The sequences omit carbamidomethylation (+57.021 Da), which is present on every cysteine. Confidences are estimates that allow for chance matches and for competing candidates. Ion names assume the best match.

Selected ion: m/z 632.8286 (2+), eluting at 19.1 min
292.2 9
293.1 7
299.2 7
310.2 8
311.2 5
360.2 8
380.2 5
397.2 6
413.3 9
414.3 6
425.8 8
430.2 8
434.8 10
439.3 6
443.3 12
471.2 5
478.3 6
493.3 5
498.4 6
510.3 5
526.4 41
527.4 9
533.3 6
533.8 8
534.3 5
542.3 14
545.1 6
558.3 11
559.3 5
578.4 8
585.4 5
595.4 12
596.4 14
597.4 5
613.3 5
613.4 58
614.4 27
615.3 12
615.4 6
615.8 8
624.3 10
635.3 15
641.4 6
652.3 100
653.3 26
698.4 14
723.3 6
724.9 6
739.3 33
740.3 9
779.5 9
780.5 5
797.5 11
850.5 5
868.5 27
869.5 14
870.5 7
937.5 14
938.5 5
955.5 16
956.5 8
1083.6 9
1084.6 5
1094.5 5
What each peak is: {"310.2": "y2", "397.2": "y3", "652.3": "y6", "739.3": "y7", "1094.5": "y10", "299.2": "b3", "413.3": "b4", "526.4": "b5", "613.4": "b6", "797.5": "b8", "868.5": "b9", "434.8": "b9²⁺", "955.5": "b10", "1083.6": "b11", "542.3": "b11²⁺", "292.2": "y2-H2O", "380.2": "y3-NH3", "635.3": "y6-NH3", "595.4": "b6-H2O", "596.4": "b6-NH3", "779.5": "b8-H2O", "850.5": "b9-H2O", "937.5": "b10-H2O", "498.4": "a5", "585.4": "a6", "527.4": "b5 iso1", "597.4": "b6-NH3 iso1", "614.4": "b6 iso1", "653.3": "y6 iso1", "740.3": "y7 iso1", "869.5": "b9 iso1", "956.5": "b10 iso1", "1084.6": "b11 iso1"}
Candidates:
  GLKNLSPSASQY, 0.99
Mods: none
Backbone bonds with an ion: 9 of 11
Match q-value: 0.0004
Taxon: Homo sapiens
Measured neutral mass: 1263.643 Da
Stretches of unproven order: G1-L2, P7-S8

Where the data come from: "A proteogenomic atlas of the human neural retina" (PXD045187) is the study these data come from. Organism: Homo sapiens. Sample conditions: material: neural retina; clinical group: healthy (no visual impairment). Peptides were generated by digestion with chymotrypsin. Data acquired on timsTOF Pro 2. Fragment masses are of low resolution, good to about 0.5 m/z.